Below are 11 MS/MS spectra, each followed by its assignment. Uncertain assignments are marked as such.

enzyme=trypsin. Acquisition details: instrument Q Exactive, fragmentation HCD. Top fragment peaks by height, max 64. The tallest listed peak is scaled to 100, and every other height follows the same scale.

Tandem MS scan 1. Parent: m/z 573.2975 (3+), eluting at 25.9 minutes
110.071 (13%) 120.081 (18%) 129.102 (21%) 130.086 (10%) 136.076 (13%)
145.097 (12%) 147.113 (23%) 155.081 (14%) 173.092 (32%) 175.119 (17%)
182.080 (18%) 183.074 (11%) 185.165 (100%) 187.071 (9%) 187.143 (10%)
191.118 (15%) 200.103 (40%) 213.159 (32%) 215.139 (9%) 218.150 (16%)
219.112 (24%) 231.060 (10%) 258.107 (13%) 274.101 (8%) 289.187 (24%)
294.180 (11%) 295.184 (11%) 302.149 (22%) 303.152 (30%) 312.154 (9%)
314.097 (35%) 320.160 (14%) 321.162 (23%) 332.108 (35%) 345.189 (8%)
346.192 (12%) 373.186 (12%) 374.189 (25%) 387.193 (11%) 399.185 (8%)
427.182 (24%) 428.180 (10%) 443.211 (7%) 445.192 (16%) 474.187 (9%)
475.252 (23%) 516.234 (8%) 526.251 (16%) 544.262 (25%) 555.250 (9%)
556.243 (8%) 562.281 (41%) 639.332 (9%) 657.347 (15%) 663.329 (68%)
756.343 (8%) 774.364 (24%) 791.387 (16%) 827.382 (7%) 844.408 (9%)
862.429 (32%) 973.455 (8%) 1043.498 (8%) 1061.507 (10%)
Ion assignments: 129.102 y1-H2O+, 130.086 y1-NH3+, 145.097 y3++, 147.113 y1+, 185.165 a2+, 187.071 GE internal, 187.143 TI-CO internal, 200.103 AQ internal, 213.159 b2+, 215.139 TI internal, 218.150 y2+, 231.060 DD internal, 258.107 GEA internal, 274.101 SGE internal, 289.187 y3+, 314.097 DDT-H2O internal, 332.108 DDT internal, 387.193 y8-H2O++, 443.211 b4+, 445.192 DDTI internal, 475.252 y5+, 526.251 b5-H2O+, 544.262 b5+, 562.281 y6+, 639.332 b6-H2O+, 657.347 b6+, 663.329 y7+, 774.364 y8-NH3+, 791.387 y8+, 844.408 y9-H2O+, 862.429 y9+, 973.455 y10-NH3+, 1043.498 y11-H2O+, 1061.507 y11+
Candidate: LVDDTIAQAQTSGEAAK
Confidence: 0.90
Lower-ranked matches: none
Precursor error: +10.3 ppm; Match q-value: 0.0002; Stretches of unproven order: L1-V2, A7-Q8, G13-E14

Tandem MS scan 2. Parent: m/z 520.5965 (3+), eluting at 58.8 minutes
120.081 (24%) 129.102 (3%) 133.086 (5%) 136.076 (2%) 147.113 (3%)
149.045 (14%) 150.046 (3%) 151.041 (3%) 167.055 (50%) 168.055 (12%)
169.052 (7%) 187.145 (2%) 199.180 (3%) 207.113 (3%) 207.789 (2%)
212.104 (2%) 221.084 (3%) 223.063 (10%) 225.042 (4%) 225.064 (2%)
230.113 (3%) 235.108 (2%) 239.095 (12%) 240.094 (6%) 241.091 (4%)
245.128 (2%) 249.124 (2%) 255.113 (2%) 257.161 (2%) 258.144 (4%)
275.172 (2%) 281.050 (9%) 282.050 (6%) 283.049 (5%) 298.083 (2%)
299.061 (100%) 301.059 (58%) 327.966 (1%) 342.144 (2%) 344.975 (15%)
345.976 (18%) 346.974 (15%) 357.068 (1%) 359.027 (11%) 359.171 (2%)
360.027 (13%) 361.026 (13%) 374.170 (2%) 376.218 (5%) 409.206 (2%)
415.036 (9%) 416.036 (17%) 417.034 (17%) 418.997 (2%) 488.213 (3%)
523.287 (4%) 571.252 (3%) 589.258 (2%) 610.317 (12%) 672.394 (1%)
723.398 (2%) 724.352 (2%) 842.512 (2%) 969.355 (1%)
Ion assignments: 120.081 immonium F, 129.102 y1-H2O+, 147.113 y1+, 212.104 b2+, 257.161 y2-H2O+, 258.144 y2-NH3+, 275.172 y2+, 342.144 b3-NH3+, 359.171 b3+, 376.218 y3+, 488.213 b4+, 523.287 y4+, 571.252 b5-H2O+, 589.258 b5+, 610.317 y5+, 723.398 y6+
Candidate: NPFETFTLSFTQK
Confidence: 0.90
Lower-ranked matches: none
Precursor error: +0.6 ppm; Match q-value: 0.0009; Stretches of unproven order: N1-P2, F6-T7

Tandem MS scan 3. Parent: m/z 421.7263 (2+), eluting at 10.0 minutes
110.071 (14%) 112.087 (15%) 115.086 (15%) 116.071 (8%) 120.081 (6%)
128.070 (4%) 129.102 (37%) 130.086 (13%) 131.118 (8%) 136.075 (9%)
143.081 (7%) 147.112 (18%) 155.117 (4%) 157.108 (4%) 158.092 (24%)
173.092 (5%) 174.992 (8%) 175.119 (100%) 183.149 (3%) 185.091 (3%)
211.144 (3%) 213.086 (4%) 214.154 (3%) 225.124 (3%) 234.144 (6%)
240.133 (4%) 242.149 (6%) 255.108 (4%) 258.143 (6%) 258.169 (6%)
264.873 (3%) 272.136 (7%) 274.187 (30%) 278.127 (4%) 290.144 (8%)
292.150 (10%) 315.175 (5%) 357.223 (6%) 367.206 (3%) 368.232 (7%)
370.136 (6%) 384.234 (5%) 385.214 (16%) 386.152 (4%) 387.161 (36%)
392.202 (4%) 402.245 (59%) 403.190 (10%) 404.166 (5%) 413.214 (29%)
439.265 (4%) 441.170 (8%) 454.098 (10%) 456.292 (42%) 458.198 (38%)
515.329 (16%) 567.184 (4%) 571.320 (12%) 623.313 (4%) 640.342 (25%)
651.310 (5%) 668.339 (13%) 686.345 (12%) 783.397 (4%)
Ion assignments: 112.087 immonium R-NH3, 157.108 y1-H2O+, 158.092 y1-NH3+, 175.119 y1+, 183.149 PL-CO internal, 211.144 PL internal, 255.108 b2-NH3+, 272.136 b2+, 278.127 b5++, 368.232 y3-NH3+, 370.136 b3-NH3+, 387.161 b3+, 413.214 prec-NH3++, 439.265 y4-NH3+, 441.170 b4-NH3+, 456.292 y4+, 458.198 b4+, 571.320 y5+, 640.342 a6+, 651.310 b6-NH3+, 668.339 b6+, 686.345 y6+
Candidate: RDDAPLR
Confidence: 0.99
Lower-ranked matches: none
Precursor error: -3.0 ppm; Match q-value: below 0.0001; Stretches of unproven order: none

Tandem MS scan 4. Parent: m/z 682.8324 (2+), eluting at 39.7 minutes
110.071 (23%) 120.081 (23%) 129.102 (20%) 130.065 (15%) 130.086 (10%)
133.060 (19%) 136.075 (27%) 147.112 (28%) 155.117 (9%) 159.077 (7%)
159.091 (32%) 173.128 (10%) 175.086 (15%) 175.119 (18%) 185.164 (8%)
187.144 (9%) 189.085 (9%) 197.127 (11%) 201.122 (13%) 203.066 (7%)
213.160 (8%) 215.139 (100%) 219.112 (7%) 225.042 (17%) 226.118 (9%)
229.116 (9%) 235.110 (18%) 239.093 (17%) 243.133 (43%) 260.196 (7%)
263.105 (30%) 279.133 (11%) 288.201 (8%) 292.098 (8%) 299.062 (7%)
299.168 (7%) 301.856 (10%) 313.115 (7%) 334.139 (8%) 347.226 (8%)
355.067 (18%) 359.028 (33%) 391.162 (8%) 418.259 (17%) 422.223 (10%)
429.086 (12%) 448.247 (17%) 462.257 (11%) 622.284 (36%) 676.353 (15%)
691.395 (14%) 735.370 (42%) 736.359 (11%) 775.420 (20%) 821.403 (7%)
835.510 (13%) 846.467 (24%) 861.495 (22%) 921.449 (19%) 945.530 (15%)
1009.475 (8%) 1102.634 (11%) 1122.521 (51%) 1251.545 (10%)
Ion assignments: 129.102 y1-H2O+, 130.086 y1-NH3+, 147.112 y1+, 159.091 immonium W, 215.139 a2+, 243.133 b2+, 347.226 y3+, 462.257 y4+, 622.284 y5+, 735.370 y6+, 921.449 y7+, 1122.521 y10+, 1251.545 y11+
Candidate: LEGGSWLC[+57.0215]DTVK
Confidence: 0.99
Lower-ranked matches: none
Precursor error: +4.4 ppm; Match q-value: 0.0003; Stretches of unproven order: G3-S5, T10-V11

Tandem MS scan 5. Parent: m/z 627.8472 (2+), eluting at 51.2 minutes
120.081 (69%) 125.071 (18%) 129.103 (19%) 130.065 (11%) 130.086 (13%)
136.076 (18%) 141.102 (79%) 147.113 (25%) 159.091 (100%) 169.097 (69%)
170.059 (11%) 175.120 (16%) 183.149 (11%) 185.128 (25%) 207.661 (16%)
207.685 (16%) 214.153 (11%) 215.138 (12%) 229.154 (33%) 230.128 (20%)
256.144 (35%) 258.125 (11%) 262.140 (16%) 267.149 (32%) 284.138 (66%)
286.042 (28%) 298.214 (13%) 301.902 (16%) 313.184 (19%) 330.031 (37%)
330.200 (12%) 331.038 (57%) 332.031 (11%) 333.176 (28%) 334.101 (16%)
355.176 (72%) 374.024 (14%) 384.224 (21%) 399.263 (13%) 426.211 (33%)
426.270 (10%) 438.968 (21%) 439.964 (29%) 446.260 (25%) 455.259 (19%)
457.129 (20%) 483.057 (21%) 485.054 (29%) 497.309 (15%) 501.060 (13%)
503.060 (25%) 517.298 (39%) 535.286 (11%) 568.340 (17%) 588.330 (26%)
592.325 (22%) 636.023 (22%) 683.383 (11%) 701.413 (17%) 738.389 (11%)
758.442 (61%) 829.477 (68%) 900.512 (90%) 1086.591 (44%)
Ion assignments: 129.103 y1-H2O+, 130.086 y1-NH3+, 141.102 a2+, 147.113 y1+, 159.091 immonium W, 169.097 b2+, 185.128 LA internal, 230.128 WA-CO internal, 256.144 PW-CO internal, 258.125 WA internal, 262.140 y2+, 284.138 PW internal, 313.184 AAGL internal, 333.176 y3+, 355.176 b3+, 426.211 b4+, 446.260 y4+, 517.298 y5+, 535.286 y11-NH3++, 588.330 y6+, 592.325 y12++, 701.413 y7+, 738.389 b8+, 758.442 y8+, 829.477 y9+, 900.512 y10+, 1086.591 y11+
Candidate: APWAAGLAALADK
Confidence: 0.99
Lower-ranked matches: none
Precursor error: +2.4 ppm; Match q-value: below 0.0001; Stretches of unproven order: none

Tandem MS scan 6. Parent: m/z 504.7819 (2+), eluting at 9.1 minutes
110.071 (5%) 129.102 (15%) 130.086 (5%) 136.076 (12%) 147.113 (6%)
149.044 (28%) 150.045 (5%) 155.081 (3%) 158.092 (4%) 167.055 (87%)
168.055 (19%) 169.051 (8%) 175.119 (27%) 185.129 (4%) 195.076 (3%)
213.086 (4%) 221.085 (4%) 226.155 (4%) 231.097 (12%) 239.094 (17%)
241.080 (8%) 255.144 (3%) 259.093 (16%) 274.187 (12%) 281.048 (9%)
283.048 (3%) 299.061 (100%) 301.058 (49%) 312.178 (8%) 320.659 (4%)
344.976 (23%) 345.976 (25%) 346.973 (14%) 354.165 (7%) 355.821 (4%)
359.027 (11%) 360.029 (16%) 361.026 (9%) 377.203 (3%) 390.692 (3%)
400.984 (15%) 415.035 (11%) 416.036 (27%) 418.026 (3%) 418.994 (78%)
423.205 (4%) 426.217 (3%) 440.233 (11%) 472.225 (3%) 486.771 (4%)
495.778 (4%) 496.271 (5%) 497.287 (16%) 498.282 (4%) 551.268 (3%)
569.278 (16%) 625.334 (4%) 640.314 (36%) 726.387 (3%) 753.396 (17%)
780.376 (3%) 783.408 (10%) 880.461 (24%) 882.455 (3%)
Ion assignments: 158.092 y1-NH3+, 175.119 y1+, 226.155 b2+, 255.144 y2-NH3+, 495.778 prec-H2O++, 496.271 prec-NH3++, 497.287 y5+, 625.334 y6+, 726.387 y7+, 783.408 y8+, 880.461 y9+
Candidate: KPGTQPGAPR
Confidence: 0.90
Lower-ranked matches: none
Precursor error: -2.0 ppm; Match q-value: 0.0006; Stretches of unproven order: P6-P9

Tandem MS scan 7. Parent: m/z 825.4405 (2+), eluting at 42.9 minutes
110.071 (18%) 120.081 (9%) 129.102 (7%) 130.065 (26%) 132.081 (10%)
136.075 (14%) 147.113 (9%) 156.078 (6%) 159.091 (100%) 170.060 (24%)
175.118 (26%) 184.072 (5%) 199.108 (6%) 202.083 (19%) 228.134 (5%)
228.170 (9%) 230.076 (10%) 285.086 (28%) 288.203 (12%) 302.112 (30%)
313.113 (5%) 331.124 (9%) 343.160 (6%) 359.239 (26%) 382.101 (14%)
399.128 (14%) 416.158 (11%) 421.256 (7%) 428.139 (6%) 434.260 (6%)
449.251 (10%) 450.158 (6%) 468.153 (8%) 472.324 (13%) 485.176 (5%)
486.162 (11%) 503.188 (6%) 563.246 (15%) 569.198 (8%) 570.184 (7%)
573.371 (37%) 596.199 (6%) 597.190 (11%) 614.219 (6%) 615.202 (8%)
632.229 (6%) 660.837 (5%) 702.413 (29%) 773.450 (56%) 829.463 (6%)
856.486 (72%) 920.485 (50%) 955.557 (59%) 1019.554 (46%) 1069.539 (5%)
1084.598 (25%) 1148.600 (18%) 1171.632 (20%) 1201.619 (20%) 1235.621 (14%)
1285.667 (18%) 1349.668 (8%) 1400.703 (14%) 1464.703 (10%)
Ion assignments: 110.071 immonium H, 120.081 immonium F, 129.102 y1-H2O+, 136.075 immonium Y, 147.113 y1+, 199.108 b2+, 228.170 y2-H2O+, 421.256 a4+, 434.260 y4+, 449.251 b4+, 660.837 y11-H2O++, 1069.539 b9+, 1201.619 y10+
Candidate: TPIHPNVFYFSTVK
Confidence: 0.90
Lower-ranked matches: none
Precursor error: +3.1 ppm; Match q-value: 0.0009; Stretches of unproven order: T1-P2, I3-H4, P5-Y9, S11-V13

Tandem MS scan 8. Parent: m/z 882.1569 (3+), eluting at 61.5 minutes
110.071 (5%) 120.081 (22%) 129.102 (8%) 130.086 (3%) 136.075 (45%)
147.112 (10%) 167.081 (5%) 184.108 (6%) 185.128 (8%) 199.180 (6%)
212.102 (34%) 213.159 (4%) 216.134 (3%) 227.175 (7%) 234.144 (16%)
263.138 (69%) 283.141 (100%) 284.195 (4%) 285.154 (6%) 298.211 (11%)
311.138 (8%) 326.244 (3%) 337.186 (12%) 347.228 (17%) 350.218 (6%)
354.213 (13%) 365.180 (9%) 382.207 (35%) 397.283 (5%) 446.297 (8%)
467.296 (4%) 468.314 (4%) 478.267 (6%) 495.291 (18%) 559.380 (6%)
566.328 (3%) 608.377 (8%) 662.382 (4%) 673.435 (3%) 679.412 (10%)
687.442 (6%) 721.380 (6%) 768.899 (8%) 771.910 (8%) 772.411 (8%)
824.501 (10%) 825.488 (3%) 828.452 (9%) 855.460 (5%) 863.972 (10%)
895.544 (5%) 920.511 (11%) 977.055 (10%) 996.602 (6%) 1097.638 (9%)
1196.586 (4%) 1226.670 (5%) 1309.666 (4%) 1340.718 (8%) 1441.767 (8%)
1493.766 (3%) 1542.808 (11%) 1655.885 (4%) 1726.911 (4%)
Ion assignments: 110.071 immonium H, 120.081 immonium F, 129.102 y1-H2O+, 130.086 y1-NH3+, 136.075 immonium Y, 147.112 y1+, 184.108 PN-CO internal, 185.128 LA internal, 199.180 IL-CO internal, 212.102 PN internal, 213.159 VI internal, 216.134 y2-H2O+, 227.175 IL internal, 234.144 y2+, 283.141 a2+, 284.195 AVI internal, 285.154 NAV internal, 298.211 ILA internal, 311.138 b2+, 326.244 VIL internal, 347.228 y3+, 382.207 PNAV internal, 397.283 AVIL internal, 446.297 y4+, 495.291 PNAVI internal, 559.380 y5+, 608.377 PNAVIL internal, 687.442 y6+, 721.380 y13++, 771.910 y14++, 772.411 y14++ M+1, 824.501 y7+, 828.452 y15++, 855.460 y16-NH3++, 863.972 y16++, 895.544 y8+, 920.511 y17++, 977.055 y18++, 1097.638 y10+, 1226.670 y11+, 1340.718 y12+, 1441.767 y13+, 1542.808 y14+, 1655.885 y15+, 1726.911 y16+
Candidate: YFPNAVILALTTNETTAHQLVLSK
Confidence: 0.90
Lower-ranked matches: none
Precursor error: +8.2 ppm; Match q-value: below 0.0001; Stretches of unproven order: Y1-F2, P3-V6

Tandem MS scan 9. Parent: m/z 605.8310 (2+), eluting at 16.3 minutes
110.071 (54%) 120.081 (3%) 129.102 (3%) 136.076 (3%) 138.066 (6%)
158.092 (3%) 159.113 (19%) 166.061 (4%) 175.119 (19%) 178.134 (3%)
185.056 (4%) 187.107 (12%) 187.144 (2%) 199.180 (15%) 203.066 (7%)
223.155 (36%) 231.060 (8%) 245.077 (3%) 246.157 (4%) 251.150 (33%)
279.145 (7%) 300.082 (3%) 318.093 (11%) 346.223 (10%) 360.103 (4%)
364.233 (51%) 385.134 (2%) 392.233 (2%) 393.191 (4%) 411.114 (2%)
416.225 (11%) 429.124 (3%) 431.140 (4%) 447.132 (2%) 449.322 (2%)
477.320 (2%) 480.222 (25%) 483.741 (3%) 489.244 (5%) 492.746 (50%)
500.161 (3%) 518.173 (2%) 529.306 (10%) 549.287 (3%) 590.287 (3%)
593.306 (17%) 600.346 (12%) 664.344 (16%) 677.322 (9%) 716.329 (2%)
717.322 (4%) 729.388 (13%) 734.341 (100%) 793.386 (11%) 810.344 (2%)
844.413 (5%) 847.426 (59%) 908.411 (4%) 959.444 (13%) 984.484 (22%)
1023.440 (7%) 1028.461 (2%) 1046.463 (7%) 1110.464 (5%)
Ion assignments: 110.071 immonium H, 158.092 y1-NH3+, 175.119 y1+, 199.180 a2+, 223.155 IH-CO internal, 251.150 IH internal, 346.223 b3-H2O+, 364.233 b3+, 449.322 a4+, 477.320 b4+, 483.741 y9-H2O++, 489.244 y4+, 492.746 y9++, 549.287 y10++, 590.287 y5+, 677.322 y6+, 716.329 y7-H2O+, 717.322 y7-NH3+, 734.341 y7+, 847.426 y8+, 984.484 y9+
Candidate: IIHIGSTNAER
Confidence: 0.99
Lower-ranked matches: none
Precursor error: +0.7 ppm; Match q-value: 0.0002; Stretches of unproven order: N8-E10

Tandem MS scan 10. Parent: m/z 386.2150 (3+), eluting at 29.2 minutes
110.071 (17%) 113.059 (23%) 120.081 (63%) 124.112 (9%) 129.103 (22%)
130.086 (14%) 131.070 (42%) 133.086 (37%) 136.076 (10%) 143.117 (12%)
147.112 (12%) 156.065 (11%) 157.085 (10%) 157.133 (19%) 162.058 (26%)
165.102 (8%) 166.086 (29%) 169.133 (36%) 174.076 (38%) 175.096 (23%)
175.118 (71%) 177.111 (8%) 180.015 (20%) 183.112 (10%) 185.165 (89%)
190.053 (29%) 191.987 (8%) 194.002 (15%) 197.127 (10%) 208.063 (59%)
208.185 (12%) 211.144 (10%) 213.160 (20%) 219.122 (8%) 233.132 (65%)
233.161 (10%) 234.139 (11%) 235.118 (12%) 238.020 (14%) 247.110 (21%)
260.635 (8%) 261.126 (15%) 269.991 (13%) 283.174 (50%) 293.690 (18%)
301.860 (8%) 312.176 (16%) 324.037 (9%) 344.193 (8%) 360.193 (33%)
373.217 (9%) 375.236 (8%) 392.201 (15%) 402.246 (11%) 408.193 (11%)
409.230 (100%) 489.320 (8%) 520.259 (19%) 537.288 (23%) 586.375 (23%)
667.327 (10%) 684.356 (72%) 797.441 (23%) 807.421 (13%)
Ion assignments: 110.071 immonium H, 120.081 immonium F, 175.118 y1+, 185.165 a2+, 213.160 b2+, 260.635 y4-NH3++, 312.176 y2+, 360.193 b3+, 392.201 y3-NH3+, 408.193 M[+15.9949]IF internal, 409.230 y3+, 520.259 y4-NH3+, 537.288 y4+, 667.327 y5-NH3+, 684.356 y5+, 797.441 y6+
Candidate: LVM[+15.9949]IFQPHR
Confidence: 0.80
Lower-ranked matches: LVM[+15.9949]LFQPHR - 0.15
These differ only by I and L, which have the same mass.

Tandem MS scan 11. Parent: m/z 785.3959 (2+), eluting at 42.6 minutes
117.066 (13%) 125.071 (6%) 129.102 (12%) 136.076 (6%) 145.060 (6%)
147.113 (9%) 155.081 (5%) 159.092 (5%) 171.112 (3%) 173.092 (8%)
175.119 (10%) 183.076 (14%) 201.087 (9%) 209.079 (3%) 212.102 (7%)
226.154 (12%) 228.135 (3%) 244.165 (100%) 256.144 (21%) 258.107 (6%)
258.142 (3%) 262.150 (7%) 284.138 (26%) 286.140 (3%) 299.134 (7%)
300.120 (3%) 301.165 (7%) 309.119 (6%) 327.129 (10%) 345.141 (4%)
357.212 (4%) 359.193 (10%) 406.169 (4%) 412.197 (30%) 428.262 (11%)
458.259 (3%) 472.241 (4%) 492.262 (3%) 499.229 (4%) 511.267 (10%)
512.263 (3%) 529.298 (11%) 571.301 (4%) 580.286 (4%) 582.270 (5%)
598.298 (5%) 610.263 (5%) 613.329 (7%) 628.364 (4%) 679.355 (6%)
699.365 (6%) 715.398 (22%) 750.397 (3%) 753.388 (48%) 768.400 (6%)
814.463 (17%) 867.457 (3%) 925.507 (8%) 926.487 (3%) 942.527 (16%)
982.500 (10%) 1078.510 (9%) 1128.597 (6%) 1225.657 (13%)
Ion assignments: 117.066 GS-CO internal, 129.102 y1-H2O+, 145.060 GS internal, 147.113 y1+, 159.092 immonium W, 171.112 VA internal, 173.092 a2+, 183.076 b2-H2O+, 201.087 b2+, 226.154 y2-H2O+, 228.135 QV internal, 244.165 y2+, 256.144 PW-CO internal, 258.107 b3+, 284.138 PW internal, 286.140 AVD internal, 327.129 b4-H2O+, 345.141 b4+, 357.212 VSVA internal, 359.193 y3+, 412.197 PWQ internal, 458.259 y4+, 499.229 SPWQ internal, 511.267 PWQV internal, 529.298 y5+, 598.298 PWQVS internal, 610.263 b6-H2O+, 613.329 y11++, 628.364 y6+, 715.398 y7+, 814.463 y8+, 925.507 y9-NH3+, 942.527 y9+, 1128.597 y10+, 1225.657 y11+
Candidate: EAGSPWQVSVAVDPK
Confidence: 0.90
Lower-ranked matches: none
Precursor error: -4.0 ppm; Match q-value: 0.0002; Stretches of unproven order: E1-A2